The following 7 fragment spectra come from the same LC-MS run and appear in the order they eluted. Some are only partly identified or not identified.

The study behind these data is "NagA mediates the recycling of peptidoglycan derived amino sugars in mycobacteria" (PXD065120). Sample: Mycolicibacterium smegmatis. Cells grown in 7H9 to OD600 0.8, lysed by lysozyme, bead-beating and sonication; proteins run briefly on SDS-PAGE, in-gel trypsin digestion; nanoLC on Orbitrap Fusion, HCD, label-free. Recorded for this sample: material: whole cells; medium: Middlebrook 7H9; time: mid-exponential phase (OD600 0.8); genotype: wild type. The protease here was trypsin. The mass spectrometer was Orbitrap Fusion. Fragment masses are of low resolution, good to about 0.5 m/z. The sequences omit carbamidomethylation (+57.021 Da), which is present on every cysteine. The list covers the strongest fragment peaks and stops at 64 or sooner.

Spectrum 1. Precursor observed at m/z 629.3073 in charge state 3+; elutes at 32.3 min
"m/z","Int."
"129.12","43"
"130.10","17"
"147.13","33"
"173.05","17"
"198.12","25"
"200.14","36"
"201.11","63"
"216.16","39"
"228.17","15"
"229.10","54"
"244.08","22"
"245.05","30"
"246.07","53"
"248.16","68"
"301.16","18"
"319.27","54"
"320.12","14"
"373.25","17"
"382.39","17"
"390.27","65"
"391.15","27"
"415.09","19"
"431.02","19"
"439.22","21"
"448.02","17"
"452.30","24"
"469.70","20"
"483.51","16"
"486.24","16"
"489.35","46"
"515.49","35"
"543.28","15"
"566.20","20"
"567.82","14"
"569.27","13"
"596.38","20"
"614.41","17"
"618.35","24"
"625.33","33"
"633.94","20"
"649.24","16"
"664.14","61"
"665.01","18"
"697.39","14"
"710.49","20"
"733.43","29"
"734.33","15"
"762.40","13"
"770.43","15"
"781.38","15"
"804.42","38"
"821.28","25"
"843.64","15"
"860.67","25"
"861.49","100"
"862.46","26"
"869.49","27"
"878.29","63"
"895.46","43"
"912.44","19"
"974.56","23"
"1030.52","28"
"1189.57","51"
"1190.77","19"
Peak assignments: 861.49 (y9) | 248.16 (y2) | 390.27 (y4) | 878.29 (y19^2+) | 664.14 (y14^2+) | 319.27 (y3) | 229.10 (b2-17) | 246.07 (b2) | 1189.57 (y13) | 489.35 (y5) | 129.12 (y1-18) | 804.42 (y8) | 147.13 (y1) | 733.43 (y7) | 862.46 (y9 iso1) | 821.28 (y18^2+) | 618.35 (y6) | 974.56 (y10) | 1190.77 (y13 iso1) | 912.44 (b10) | 301.16 (y3-18) | 373.25 (y4-17) | 543.28 (b6-17) | 770.43 (y17^2+) | 734.33 (y7 iso1) | 228.17 (b2-18) | 697.39 (b7)
Match: MNTGGVHGSALGADEVAATK (0.99)
Mods: none | Molecular formula: C77H128N24O29S | Measured neutral mass: 1884.900 Da

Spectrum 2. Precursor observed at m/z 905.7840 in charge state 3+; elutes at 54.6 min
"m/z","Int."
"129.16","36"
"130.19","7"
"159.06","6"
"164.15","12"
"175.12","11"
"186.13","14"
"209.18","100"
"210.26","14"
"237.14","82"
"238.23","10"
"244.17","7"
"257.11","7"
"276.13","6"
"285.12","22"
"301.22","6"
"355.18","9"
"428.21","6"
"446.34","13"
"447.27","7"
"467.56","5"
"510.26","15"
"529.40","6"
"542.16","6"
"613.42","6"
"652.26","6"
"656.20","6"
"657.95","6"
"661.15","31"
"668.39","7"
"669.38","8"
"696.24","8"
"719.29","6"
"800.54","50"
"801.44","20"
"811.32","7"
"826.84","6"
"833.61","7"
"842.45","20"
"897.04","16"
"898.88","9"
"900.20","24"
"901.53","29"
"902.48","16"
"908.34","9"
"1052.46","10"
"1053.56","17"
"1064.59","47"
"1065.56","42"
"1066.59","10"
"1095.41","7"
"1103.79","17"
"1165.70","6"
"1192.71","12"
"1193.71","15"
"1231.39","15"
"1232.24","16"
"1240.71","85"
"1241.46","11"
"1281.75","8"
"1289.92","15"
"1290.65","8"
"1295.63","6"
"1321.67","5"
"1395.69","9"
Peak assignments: 209.18 (a2) | 237.14 (b2) | 800.54 (y7) | 1064.59 (y9) | 661.15 (y11^2+) | 901.53 (y8) | 900.20 (p-18^3+) | 801.44 (y7 iso1) | 1103.79 (y18^2+) | 897.04 (y15^2+) | 902.48 (y8 iso1) | 1289.92 (y22^2+) | 1231.39 (y21-18^2+) | 510.26 (b5) | 446.34 (y4) | 1192.71 (y10) | 175.12 (y1) | 1052.46 (b9) | 1395.69 (b12) | 908.34 (b15^2+) | 696.24 (b6) | 1165.70 (b10) | 276.13 (b3-18) | 159.06 (imm W)
Match: HVGTDWNIEIDDKKYTPQEISAR (0.99)
Mods: none | Molecular formula: C119H183N33O40 | Measured neutral mass: 2714.330 Da

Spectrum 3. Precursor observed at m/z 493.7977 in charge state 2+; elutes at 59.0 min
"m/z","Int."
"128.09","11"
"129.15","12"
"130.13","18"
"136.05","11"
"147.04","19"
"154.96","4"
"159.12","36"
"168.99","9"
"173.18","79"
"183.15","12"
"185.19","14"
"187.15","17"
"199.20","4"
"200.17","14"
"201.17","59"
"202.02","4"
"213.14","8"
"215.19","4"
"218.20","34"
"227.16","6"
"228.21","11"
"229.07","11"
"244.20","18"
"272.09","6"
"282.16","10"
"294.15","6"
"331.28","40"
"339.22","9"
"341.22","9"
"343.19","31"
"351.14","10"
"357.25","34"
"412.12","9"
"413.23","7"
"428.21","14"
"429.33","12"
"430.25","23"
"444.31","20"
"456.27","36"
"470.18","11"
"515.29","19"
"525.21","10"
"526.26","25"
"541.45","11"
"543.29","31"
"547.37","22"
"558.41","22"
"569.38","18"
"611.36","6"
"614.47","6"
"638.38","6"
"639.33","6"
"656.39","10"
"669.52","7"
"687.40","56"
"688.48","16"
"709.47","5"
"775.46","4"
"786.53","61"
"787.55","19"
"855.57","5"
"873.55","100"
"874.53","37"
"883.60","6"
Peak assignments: 873.55 (y8) | 173.18 (a2) | 786.53 (y7) | 201.17 (b2) | 687.40 (y6) | 331.28 (y3) | 874.53 (y8 iso1) | 218.20 (y2) | 543.29 (b5) | 526.26 (b5-17) | 558.41 (y5) | 444.31 (y4) | 787.55 (y7 iso1) | 147.04 (y1) | 515.29 (a5) | 130.13 (y1-17) | 688.48 (y6 iso1) | 200.17 (y2-18) | 183.15 (b2-18) | 129.15 (y1-18) | 656.39 (b6) | 282.16 (b3-18) | 525.21 (b5-18) | 669.52 (y6-18) | 639.33 (b6-17) | 638.38 (b6-18) | 855.57 (y8-18)
Match: ISVENLIAK (0.99)
Mods: none | Molecular formula: C44H79N11O14 | Measured neutral mass: 985.581 Da

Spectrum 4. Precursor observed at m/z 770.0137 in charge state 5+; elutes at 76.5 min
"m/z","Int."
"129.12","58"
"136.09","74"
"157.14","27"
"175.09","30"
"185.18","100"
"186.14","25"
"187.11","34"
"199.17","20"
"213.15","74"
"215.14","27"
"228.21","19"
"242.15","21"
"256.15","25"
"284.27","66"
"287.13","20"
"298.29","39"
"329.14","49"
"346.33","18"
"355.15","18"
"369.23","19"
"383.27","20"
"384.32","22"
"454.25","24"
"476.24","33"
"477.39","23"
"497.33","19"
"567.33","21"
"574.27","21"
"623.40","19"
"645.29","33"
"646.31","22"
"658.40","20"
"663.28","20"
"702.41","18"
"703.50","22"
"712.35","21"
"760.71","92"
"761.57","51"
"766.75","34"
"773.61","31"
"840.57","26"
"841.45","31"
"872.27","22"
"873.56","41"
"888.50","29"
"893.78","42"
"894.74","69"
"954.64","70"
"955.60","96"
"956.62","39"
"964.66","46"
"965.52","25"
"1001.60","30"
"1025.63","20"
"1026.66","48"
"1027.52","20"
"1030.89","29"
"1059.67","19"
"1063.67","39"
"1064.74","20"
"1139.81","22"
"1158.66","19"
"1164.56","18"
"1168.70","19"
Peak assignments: 185.18 (a2) | 136.09 (imm Y) | 213.15 (b2) | 284.27 (b3) | 129.12 (y1-18) | 1026.66 (y30^3+) | 773.61 (y7) | 1001.60 (y9) | 888.50 (y8) | 1030.89 (b21^2+) | 840.57 (a9) | 256.15 (a3 or b5^2+) | 567.33 (b6) | 1025.63 (b31^3+) | 702.41 (y6) | 1164.56 (y10)
Match: VLALLGDSVTTDHISPAGAIKPGTPAAQYLDANGVERK (0.90)
Mods: none | Molecular formula: C169H277N47O55 | Measured neutral mass: 3845.032 Da

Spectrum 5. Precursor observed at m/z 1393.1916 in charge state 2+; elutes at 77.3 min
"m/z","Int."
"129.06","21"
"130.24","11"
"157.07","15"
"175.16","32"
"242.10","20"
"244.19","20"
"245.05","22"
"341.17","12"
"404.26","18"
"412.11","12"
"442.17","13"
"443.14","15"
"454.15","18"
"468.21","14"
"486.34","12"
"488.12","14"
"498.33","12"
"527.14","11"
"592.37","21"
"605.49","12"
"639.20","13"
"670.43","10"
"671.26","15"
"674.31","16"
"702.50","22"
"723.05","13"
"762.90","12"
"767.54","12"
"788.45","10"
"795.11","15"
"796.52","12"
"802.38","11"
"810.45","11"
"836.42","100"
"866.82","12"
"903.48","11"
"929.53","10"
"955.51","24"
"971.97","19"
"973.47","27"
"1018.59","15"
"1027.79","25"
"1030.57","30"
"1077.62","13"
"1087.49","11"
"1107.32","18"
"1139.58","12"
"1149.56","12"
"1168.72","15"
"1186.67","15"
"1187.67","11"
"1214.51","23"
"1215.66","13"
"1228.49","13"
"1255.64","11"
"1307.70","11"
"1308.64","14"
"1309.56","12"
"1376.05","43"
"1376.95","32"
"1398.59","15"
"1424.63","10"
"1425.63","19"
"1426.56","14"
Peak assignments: 836.42 (y8) | 175.16 (y1) | 1030.57 (y10) | 973.47 (y9 or b9) | 1027.79 (y21^2+) | 955.51 (b9-18 or y9-18) | 1214.51 (y12) | 592.37 (y6) | 242.10 (b3) | 404.26 (y4) | 1398.59 (y14) | 157.07 (a2 or y1-18) | 1186.67 (b11) | 488.12 (b5) | 1215.66 (y12 iso1) | 1149.56 (y23^2+) | 1187.67 (b11 iso1) | 1087.49 (b10) | 1255.64 (b12-18)
Match: ALGMDEDKLNVSGGAIALGHPFGMTGAR (0.90)
Mods: none | Molecular formula: C119H193N35O38S2 | Measured neutral mass: 2784.369 Da

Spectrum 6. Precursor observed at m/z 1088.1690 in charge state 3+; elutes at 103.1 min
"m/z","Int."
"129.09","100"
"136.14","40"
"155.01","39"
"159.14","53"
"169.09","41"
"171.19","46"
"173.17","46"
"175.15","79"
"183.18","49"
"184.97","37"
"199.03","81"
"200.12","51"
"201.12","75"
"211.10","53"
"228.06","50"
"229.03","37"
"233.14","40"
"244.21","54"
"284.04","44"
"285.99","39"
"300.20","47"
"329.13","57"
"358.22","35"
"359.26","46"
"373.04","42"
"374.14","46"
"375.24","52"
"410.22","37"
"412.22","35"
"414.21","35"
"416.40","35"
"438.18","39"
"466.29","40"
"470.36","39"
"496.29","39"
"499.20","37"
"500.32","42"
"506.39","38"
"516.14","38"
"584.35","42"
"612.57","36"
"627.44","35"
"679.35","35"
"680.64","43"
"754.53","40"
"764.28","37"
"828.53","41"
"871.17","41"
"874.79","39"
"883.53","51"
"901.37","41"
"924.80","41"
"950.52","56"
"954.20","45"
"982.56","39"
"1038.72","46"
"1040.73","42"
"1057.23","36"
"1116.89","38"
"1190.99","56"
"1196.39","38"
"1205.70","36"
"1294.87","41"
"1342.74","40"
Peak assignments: 175.15 (y1) | 173.17 (b2) | 901.37 (y7) | 754.53 (y6 or y13^2+) | 136.14 (imm Y) | 764.28 (b15^2+)
Match: DGQDGADAGDYVLHLIDTPGHVDFTYEVSR (0.60)
Measured neutral mass: 3261.485 Da

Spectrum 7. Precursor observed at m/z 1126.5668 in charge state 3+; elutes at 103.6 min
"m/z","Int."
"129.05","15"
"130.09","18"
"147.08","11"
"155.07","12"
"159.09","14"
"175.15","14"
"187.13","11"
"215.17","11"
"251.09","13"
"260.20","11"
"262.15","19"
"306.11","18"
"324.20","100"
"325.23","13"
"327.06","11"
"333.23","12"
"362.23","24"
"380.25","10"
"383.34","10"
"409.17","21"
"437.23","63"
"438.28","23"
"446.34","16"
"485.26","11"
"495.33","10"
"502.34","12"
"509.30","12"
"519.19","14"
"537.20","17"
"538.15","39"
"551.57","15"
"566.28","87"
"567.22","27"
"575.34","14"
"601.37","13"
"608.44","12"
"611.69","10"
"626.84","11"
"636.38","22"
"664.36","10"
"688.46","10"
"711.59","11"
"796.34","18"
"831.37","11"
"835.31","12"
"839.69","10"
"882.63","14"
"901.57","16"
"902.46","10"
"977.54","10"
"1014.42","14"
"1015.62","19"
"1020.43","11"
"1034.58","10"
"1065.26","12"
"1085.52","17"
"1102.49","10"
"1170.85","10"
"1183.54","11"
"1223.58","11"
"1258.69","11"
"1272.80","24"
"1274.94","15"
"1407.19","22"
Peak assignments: 324.20 (b3) | 566.28 (b5) | 437.23 (b4) | 538.15 (a5) | 567.22 (b5 iso1) | 438.28 (b4 iso1) | 1407.19 (y29^2+) | 262.15 (y2) | 306.11 (b3-18) | 130.09 (y1-17) | 1085.52 (y11) | 901.57 (y9) | 446.34 (y4) | 1274.94 (b26^2+) | 129.05 (y1-18) | 1014.42 (y10 or b21^2+) | 575.34 (y5) | 159.09 (a2) | 601.37 (b12^2+) | 333.23 (y3) | 835.31 (b8) | 147.08 (y1) | 1183.54 (b12-18) | 187.13 (b2) | 902.46 (y9 iso1) | 495.33 (b10^2+) | 688.46 (y6) | 1102.49 (b11) | 839.69 (y17^2+) | 380.25 (y7^2+)
Match: GEHLEPGDGPIVVGIDDSPAAEHALAAALELADK (0.99)
Mods: none | Molecular formula: C147H233N39O52 | Measured neutral mass: 3376.679 Da